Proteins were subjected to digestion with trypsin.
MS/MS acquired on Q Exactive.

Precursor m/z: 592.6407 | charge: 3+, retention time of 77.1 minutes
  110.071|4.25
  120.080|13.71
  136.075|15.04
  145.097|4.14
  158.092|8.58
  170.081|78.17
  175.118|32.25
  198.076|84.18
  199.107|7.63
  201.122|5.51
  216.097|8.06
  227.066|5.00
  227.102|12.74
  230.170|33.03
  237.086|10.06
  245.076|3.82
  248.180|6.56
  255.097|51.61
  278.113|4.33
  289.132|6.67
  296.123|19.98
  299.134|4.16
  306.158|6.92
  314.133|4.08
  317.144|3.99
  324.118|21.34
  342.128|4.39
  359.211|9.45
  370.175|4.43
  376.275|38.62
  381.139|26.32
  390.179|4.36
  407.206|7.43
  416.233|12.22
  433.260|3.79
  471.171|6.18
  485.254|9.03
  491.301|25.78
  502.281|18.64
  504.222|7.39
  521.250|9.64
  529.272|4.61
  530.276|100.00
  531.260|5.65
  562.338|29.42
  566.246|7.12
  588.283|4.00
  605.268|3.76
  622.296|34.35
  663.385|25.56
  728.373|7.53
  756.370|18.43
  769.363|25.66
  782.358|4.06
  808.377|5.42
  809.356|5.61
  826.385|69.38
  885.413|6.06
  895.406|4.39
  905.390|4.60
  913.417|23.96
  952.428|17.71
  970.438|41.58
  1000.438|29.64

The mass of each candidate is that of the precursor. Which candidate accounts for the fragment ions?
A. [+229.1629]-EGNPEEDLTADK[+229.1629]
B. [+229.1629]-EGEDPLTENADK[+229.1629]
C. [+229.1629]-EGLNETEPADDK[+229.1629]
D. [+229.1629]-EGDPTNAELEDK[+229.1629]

A fits best.

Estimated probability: 0.99
Ions assigned: 230.170: cleaved tag; 359.211: b1; 376.275: y1; 416.233: b2; 471.171: PEED internal; 491.301: y2; 502.281: a3; 530.276: b3; 562.338: y3; 663.385: y4; 728.373: a5; 756.370: b5; 885.413: b6; 1000.438: b7